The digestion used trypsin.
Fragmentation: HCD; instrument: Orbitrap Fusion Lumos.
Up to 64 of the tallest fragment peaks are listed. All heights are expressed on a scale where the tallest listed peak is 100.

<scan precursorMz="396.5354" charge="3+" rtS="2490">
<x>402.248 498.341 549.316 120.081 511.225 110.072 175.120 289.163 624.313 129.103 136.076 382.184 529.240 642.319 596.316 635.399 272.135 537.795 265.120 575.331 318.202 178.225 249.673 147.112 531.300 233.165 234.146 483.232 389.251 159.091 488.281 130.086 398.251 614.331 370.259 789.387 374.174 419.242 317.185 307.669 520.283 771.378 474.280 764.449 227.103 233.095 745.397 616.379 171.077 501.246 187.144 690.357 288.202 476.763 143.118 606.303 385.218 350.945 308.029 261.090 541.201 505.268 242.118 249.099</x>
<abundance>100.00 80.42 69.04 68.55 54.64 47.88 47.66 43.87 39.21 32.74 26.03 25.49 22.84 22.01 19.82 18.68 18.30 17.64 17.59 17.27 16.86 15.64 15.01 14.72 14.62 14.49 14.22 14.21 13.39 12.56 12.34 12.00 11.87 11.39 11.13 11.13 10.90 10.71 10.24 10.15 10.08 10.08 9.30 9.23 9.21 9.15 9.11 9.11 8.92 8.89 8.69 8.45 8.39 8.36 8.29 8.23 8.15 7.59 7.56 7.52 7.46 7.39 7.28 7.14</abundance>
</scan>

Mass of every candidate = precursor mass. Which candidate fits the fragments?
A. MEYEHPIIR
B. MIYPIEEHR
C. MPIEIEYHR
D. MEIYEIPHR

(A)

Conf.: 0.99
What each peak is: {"Imm-H": 110.072, "Imm-Y": 136.076, "y1": 175.120, "a2": 233.095, "y4^2+": 249.673, "b2": 261.090, "y2": 288.202, "y5^2+": 318.202, "y4": 498.341, "y5": 635.399, "y6": 764.449}